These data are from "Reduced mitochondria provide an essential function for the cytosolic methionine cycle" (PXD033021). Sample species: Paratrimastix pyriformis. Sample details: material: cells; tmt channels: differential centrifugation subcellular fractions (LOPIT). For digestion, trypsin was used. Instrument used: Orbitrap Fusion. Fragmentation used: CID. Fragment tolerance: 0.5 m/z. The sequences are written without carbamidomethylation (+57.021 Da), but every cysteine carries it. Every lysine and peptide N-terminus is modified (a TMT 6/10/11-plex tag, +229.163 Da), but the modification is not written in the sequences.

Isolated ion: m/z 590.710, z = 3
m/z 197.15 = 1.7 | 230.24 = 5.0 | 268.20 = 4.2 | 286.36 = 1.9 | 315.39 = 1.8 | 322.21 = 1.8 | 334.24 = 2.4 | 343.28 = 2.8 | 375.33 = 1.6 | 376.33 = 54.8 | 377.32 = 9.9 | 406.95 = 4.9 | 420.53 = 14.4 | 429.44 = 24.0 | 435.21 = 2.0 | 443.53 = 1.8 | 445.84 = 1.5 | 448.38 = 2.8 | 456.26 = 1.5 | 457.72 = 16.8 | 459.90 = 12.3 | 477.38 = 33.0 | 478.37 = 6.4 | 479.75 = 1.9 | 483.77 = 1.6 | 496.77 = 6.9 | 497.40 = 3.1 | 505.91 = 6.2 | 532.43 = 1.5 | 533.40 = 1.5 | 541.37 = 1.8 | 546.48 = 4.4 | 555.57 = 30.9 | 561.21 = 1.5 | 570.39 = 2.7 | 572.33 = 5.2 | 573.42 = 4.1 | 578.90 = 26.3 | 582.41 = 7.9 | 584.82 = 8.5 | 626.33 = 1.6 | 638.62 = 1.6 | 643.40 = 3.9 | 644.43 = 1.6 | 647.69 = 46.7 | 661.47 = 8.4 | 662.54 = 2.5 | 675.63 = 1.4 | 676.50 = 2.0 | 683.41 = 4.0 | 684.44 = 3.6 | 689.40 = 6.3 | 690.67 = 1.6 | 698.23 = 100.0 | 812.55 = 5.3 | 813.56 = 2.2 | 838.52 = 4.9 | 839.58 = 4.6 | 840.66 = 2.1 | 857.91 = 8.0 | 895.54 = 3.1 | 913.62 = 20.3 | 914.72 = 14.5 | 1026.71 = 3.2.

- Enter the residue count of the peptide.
  It has 12 residues.

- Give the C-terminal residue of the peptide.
  Lysine (K)

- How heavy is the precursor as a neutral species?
  Neutral mass: 1769.108 Da; formula: (m/z − 1.00728) × 3.

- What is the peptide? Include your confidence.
  1. IIVQETPVALTK	secure, 99%

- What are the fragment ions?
  343.28: b1; 376.33: y1; 377.32: y1 13C; 420.53: y6-18^2; 429.44: y6^2; 448.38: b6-18^2; 457.72: b6^2; 477.38: y2; 478.37: y2 13C; 505.91: b7^2; 546.48: b8-18^2; 555.57: b8^2; 584.82: prec-18^3; 643.40: y4-18; 644.43: y4-18 13C; 647.69: b10^2; 661.47: y4; 662.54: y4 13C; 683.41: b4; 698.23: b11^2; 812.55: b5; 813.56: b5 13C; 913.62: b6; 914.72: b6 13C